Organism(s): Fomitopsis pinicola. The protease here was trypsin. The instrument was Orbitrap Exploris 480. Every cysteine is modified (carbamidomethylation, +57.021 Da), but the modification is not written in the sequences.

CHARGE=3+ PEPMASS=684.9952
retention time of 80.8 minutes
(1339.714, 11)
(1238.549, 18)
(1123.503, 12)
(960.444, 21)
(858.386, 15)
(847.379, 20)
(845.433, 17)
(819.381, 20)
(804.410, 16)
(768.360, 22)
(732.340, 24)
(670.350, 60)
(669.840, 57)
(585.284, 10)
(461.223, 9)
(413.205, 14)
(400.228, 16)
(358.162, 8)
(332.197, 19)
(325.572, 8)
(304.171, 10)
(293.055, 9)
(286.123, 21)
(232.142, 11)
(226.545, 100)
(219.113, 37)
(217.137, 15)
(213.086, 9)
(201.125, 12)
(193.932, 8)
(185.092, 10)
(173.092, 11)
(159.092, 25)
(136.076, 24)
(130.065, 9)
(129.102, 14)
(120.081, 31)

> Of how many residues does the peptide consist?
Number of residues: 18.

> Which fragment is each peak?
imm(F) 120.081 | imm(Y) 136.076 | b2 173.092 | y2 232.142 | b3-H2O 286.123 | y6-NH3^2+ 358.162 | internal-PSLD 413.205 | y5 585.284 | y6 732.340 | y13^2+ 768.360 | y7 845.433 | y8 960.444 | y9 1123.503 | y10 1238.549

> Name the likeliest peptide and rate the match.
ATMLTPSLDYDIFTHDGR
Match probability: 0.99

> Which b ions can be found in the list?
b2.

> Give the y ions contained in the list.
y2, y5, y6, y7, y8, y9, y10 and y13.

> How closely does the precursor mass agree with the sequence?
The calculated m/z comes out at 684.9947, for an error of +0.7 ppm.

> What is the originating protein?
beta-glucosidase (FOMPIDRAFT_80649, S8DU32, Fomitopsis schrenkii), residues 399 to 416.